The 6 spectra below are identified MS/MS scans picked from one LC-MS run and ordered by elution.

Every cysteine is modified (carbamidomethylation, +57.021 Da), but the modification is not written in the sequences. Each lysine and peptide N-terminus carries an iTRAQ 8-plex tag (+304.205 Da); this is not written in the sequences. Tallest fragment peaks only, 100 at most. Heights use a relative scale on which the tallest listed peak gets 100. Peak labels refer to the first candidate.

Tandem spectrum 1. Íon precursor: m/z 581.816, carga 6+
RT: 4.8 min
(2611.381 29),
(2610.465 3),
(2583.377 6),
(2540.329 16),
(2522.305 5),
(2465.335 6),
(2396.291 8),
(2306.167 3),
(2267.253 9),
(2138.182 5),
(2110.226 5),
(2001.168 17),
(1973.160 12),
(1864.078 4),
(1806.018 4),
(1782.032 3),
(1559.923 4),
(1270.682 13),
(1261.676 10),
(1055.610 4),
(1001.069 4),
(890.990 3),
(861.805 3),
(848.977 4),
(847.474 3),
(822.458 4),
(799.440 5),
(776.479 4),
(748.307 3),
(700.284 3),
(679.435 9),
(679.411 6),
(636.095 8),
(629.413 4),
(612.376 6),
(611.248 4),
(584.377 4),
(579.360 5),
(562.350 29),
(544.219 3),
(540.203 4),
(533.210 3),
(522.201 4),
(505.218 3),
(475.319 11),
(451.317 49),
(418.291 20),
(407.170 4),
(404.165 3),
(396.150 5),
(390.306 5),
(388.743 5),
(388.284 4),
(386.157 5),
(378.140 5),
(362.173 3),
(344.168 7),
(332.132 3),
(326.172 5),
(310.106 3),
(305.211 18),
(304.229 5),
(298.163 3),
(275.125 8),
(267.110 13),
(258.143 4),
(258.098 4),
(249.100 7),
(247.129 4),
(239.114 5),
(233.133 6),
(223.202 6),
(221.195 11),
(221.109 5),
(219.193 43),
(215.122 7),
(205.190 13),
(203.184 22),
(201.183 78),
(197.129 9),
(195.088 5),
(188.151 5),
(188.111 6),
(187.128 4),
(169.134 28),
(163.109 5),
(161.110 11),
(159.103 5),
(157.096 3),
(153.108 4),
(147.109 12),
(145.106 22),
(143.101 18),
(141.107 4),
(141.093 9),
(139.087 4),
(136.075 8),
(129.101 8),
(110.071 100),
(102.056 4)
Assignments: 451.317 is y1; 679.435 is y3; 776.479 is y4; 388.743 is y4++; 418.291 is b1; 475.319 is b2; 612.376 is b3; 1864.078 is b8; 2001.168 is b9; 1001.069 is b9++; 2138.182 is b10; 2267.253 is b11; 2396.291 is b12; 799.440 is b12+++; 2540.329 is b14; 1270.682 is b14++; 847.474 is b14+++; 2611.381 is b15; 562.350 is y2-H2O; 2465.335 is b13-H2O; 2522.305 is b14-H2O; 1261.676 is b14-H2O++; 390.306 is a1; 584.377 is a3; 1973.160 is a9; 2110.226 is a10; 326.172 is PVE internal; 378.140 is EEH-H2O internal; 386.157 is EHH-H2O internal; 396.150 is EEH internal; 404.165 is EHH internal; 533.210 is EEHH internal; 102.056 is immonium E; 110.071 is immonium H; 305.211 is intact tag
Best candidate: IGHKKEEEHHEESGAVPVEK
Confidence: 0.99

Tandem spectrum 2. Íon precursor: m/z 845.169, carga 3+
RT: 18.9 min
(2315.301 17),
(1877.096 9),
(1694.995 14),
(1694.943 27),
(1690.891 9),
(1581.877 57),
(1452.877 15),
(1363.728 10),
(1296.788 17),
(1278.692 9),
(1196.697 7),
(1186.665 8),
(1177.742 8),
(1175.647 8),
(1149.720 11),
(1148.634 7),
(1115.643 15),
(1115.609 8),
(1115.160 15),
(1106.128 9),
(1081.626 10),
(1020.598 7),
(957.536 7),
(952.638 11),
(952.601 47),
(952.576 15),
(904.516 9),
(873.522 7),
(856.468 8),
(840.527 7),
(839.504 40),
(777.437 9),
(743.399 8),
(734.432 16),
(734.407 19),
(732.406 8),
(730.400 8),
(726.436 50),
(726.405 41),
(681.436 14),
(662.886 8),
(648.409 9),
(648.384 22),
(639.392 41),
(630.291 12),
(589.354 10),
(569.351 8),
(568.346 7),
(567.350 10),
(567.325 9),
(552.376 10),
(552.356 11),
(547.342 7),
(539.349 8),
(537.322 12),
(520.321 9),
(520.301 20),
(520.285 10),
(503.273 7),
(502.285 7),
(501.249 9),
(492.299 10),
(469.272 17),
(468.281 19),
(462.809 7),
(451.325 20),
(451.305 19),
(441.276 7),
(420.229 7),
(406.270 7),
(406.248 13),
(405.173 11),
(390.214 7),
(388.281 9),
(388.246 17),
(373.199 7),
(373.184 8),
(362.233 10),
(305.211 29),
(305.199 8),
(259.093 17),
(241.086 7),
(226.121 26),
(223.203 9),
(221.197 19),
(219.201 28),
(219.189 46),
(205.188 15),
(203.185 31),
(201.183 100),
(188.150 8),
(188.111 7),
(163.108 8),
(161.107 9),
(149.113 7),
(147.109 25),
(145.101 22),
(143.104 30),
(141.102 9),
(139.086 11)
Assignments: 451.325 is y1; 552.356 is y2; 639.392 is y3; 726.436 is y4; 839.504 is y5; 952.576 is y6; 1081.626 is y7; 406.248 is b1; 520.301 is b2; 952.601 is b3; 589.354 is b5++; 662.886 is b6++; 1581.877 is b8; 1694.943 is b9; 904.516 is b10++; 468.281 is y6-NH3++; 734.407 is y10-NH3++; 502.285 is b2-H2O; 503.273 is b2-NH3; 1877.096 is b11-H2O; 492.299 is a2; 373.184 is PQF internal; 405.173 is FQE internal; 305.211 is intact tag
Best candidate: TNKPQFQEIISSTK
Confidence: 0.99

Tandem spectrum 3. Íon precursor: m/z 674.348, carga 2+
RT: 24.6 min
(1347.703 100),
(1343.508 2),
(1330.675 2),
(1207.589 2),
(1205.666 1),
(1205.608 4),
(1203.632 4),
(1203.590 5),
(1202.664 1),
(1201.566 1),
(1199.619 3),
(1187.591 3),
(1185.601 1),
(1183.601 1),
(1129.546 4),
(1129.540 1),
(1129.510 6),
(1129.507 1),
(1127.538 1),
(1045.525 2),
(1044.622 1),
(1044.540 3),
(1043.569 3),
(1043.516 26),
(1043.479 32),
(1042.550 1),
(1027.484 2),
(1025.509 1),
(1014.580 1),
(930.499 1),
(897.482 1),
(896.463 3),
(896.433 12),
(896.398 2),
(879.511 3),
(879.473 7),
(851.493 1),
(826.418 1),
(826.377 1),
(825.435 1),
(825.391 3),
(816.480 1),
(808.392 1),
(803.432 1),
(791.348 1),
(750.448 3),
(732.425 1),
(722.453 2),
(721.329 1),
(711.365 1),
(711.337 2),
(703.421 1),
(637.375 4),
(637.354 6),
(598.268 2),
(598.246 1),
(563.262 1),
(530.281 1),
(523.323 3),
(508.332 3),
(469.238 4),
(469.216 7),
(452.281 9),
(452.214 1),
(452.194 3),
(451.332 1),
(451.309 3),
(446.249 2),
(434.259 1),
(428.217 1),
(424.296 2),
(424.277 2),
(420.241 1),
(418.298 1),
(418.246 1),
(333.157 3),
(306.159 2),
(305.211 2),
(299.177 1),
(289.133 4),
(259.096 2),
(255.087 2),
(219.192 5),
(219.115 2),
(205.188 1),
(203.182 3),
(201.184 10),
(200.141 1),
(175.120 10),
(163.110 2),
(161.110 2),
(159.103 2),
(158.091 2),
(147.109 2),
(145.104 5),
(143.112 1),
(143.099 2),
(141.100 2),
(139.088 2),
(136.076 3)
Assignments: 175.120 is y1; 306.159 is y2; 469.216 is y3; 598.268 is y4; 711.337 is y5; 825.391 is y6; 896.433 is y7; 452.281 is b1; 523.323 is b2; 637.354 is b3; 750.448 is b4; 879.473 is b5; 1042.550 is b6; 158.091 is y1-NH3; 289.133 is y2-NH3; 452.194 is y3-NH3; 732.425 is b4-H2O; 1025.509 is b6-NH3; 722.453 is a4; 851.493 is a5; 1347.703 is prec; 428.217 is ANIE internal; 136.076 is immonium Y; 305.211 is intact tag
Best candidate: FANIEYMR
Confidence: 0.99

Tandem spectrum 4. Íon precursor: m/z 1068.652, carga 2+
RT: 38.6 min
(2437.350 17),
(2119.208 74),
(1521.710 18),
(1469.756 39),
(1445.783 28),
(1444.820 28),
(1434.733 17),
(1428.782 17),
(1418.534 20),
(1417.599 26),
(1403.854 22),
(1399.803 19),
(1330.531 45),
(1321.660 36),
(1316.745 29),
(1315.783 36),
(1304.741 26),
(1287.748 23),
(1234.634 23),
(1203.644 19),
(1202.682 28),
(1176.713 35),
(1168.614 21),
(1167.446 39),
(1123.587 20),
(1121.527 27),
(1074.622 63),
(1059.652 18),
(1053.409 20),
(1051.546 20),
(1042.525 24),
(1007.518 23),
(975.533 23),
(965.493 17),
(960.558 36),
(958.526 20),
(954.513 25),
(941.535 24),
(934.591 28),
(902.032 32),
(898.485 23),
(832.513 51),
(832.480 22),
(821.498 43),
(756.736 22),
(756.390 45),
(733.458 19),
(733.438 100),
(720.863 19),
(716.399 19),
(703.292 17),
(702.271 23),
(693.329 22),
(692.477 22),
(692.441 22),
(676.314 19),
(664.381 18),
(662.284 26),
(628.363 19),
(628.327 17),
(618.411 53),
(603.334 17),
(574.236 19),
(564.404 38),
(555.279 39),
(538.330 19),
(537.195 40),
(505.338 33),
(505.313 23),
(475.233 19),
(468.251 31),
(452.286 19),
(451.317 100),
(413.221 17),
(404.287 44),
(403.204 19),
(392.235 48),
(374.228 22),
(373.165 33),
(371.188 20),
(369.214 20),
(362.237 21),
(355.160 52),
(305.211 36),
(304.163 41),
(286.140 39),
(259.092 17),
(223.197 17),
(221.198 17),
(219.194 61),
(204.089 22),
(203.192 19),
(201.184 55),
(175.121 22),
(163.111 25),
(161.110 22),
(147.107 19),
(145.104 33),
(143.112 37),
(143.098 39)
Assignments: 451.317 is y1; 564.404 is y2; 821.498 is y4; 934.591 is y5; 1304.741 is y8; 505.338 is b2; 618.411 is b3; 733.438 is b4; 832.513 is b5; 960.558 is b6; 1074.622 is b7; 1202.682 is b8; 1444.820 is b10; 305.211 is intact tag
Best candidate: SLLDVQNQIEQLK
Confidence: 0.99

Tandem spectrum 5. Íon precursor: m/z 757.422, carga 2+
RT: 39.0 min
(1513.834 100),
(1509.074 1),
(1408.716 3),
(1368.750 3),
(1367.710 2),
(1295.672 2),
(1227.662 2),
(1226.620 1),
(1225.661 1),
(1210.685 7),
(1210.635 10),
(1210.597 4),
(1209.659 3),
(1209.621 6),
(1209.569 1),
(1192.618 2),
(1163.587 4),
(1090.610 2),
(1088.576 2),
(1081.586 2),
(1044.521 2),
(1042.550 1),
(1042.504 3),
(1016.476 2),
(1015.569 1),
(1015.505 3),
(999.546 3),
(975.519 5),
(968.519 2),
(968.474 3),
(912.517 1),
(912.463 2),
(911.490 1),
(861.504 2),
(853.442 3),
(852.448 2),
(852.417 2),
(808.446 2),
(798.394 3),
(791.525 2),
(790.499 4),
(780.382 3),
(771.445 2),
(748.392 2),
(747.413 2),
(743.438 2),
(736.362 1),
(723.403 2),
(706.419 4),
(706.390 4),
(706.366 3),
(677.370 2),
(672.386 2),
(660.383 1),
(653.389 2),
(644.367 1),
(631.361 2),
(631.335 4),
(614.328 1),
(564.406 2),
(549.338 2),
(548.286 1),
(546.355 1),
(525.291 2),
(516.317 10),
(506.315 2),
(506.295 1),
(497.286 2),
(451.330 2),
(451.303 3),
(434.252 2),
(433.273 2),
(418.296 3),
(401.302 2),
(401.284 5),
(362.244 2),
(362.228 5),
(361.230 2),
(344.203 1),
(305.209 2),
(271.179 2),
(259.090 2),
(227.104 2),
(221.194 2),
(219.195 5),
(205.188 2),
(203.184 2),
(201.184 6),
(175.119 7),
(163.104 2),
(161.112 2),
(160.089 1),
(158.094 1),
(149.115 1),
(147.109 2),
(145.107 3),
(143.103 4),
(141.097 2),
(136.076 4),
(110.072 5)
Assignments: 175.119 is y1; 506.315 is y4; 706.390 is y6; 968.474 is y8; 1081.586 is y9; 362.228 is b1; 433.273 is b2; 546.355 is b3; 808.446 is b5; 1226.620 is b9; 158.094 is y1-NH3; 271.179 is y2-NH3; 1513.834 is prec
Best candidate: GALFDAEFALR
Confidence: 0.90
Probably mixed in: IMSSEYFITTPEIK (3+), giving 549.338 is b2; 564.406 is y2; 723.403 is b4; 790.499 is y4; 852.448 is b5; 1015.505 is b6

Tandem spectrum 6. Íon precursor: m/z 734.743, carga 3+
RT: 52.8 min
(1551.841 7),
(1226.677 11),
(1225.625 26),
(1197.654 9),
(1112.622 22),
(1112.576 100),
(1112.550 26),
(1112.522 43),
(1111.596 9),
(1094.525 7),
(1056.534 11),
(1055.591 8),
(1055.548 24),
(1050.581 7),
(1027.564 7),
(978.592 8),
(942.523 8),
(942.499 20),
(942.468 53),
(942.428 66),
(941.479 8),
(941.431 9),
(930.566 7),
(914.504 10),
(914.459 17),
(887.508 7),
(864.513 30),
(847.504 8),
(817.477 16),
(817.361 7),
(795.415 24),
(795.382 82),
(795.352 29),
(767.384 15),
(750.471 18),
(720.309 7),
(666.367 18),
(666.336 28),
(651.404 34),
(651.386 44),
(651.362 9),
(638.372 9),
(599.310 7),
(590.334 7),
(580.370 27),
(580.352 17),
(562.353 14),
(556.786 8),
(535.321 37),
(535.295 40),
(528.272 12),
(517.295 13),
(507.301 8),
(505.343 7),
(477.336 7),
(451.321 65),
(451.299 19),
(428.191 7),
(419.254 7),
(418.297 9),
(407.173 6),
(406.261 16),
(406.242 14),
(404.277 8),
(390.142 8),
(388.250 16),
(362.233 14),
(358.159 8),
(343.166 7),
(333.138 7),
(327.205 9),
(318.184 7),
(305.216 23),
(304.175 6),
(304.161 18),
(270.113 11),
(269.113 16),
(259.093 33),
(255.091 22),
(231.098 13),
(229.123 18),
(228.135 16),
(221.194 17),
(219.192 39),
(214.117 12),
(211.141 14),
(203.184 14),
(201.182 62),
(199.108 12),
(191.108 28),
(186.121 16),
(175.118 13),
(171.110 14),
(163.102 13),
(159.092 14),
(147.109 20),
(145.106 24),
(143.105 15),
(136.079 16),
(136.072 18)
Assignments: 451.321 is y1; 580.352 is y2; 651.404 is y3; 750.471 is y4; 864.513 is y5; 406.261 is b1; 535.295 is b2; 666.336 is b3; 795.382 is b4; 942.468 is b5; 1055.548 is b6; 1112.550 is b7; 1225.625 is b8; 1551.841 is b11; 562.353 is y2-H2O; 517.295 is b2-H2O; 507.301 is a2; 914.459 is a5; 1197.654 is a8; 318.184 is FLG internal; 327.205 is LNV internal
Best candidate: TEMEFLGLLNVAEK
Confidence: 0.99

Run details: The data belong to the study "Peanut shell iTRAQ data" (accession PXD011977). The sample material stems from Arachis hypogaea. Sample conditions: run type: fraction series; material: shell; extract: high-pH reversed-phase peptide fraction; itraq channels: mixed treatment conditions. The enzyme used for digestion was trypsin. MS used: TripleTOF 5600.